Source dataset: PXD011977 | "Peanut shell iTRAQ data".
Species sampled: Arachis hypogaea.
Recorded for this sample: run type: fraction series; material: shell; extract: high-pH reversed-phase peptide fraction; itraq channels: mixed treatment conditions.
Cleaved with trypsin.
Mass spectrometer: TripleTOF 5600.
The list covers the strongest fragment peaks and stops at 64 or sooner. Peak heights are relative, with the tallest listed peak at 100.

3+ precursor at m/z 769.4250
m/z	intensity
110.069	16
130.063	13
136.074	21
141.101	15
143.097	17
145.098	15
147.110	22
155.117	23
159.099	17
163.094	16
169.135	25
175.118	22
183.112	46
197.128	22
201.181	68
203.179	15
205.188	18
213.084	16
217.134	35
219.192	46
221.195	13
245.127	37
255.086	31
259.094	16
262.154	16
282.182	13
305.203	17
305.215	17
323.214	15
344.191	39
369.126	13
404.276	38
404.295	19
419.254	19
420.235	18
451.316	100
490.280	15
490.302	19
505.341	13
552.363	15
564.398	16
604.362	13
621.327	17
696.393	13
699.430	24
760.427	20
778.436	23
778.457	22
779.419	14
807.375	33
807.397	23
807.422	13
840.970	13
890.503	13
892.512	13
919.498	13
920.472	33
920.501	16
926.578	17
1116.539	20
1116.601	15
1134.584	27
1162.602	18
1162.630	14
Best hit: [iTRAQ8plex]-VTWSPDGSFVGVAFTK[iTRAQ8plex] (confidence 0.90)
Elemental formula: C94[13C]14H164N24[15N]2O29 | Calculated monoisotopic mass: 2305.2568 Da | Precursor error: -1.6 ppm | Share of listed intensity explained: 15% | Observed mass: 2305.253 Da
Interpreted peaks: 451.316 [y1] | 552.363 [y2] | 699.430 [y3] | 404.276 [b1] | 778.436 [b4] | 760.427 [b4-H2O]
Likely co-fragmented peptide: [iTRAQ8plex]-NAMEGLLEPVEEQIK[iTRAQ8plex] (3+, m/z 770.09): 564.398 [y2] | 621.327 [b3] | 807.397 [b5] | 920.472 [b6] | 1162.602 [b8]